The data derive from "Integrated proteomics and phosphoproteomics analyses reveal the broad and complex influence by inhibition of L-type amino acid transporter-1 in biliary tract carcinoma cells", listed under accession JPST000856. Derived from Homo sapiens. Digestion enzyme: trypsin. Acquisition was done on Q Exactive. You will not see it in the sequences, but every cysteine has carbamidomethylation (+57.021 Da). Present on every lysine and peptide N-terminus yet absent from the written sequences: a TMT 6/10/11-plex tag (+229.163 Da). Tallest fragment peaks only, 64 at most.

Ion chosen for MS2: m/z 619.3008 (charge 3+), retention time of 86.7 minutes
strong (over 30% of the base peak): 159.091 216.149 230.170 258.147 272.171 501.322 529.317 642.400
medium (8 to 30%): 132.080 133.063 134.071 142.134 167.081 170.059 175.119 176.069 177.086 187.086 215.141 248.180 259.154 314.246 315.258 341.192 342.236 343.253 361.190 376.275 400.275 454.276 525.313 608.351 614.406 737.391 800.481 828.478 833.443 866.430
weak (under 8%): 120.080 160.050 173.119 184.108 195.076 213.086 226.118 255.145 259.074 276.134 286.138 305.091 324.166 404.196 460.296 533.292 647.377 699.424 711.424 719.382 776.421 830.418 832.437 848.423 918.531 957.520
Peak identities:
175.119  y1+ +R
272.171  y2+ +P
343.253  b1+ +L
400.275  b2+ +G
529.317  b3+ +E
642.400  b4+ +L
828.478  b5+ +W
957.520  b6+ +E
255.145  y2-NH3+
341.192  y3-H3PO4+
454.276  y4-H3PO4+
525.313  y5-H3PO4+
315.258  a1+
501.322  a3+
614.406  a4+
800.481  a5+
159.091  imm(W)
230.170  cleaved tag
Rank 1: LGELWEEM(ox)ALS(ph)PR - very high
Explained intensity: 51%; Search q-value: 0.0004; Organism: Homo sapiens; Residues whose order the peaks leave open: E7-S11